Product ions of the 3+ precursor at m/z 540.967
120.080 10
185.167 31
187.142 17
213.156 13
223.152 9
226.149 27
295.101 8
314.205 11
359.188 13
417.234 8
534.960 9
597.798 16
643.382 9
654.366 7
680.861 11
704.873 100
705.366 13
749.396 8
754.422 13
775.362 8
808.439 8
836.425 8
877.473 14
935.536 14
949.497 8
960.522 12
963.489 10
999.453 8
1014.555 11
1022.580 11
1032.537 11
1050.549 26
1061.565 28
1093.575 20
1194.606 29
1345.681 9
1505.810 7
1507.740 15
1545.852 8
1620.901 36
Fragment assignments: 359.188: y3+ +PKD; 877.473: y8+; 1093.575: y10+ +CL; 1194.606: y11+ +T; 597.798: y11++; 654.366: y12++ +L; 704.873: y13++ +T; 1507.740: y14+ +V; 754.422: y14++; 213.156: b2+ +LV; 314.205: b3+ +T; 185.167: a2+; 534.960: p-H2O+++; 1620.901: p+; 120.080: imm(F); 705.366: y13++ M+1
ID: LVTLTCLARGFSPKD - 99%
Share of listed intensity explained: 55%
Bond coverage: 7 of 14
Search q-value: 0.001

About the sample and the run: This one is from Homo sapiens. Experimental condition: run type: fraction series; strain: IHW09043; material: HLA-homozygous B lymphoblastoid cells; medium: RPMI with 15% fetal bovine serum and sodium pyruvate; extract: HLA-DQ-bound peptides (SPVL3 antibody affinity eluate); fraction: RP-HPLC fraction 24. No protease was added before measurement. Acquired on TripleTOF 5600.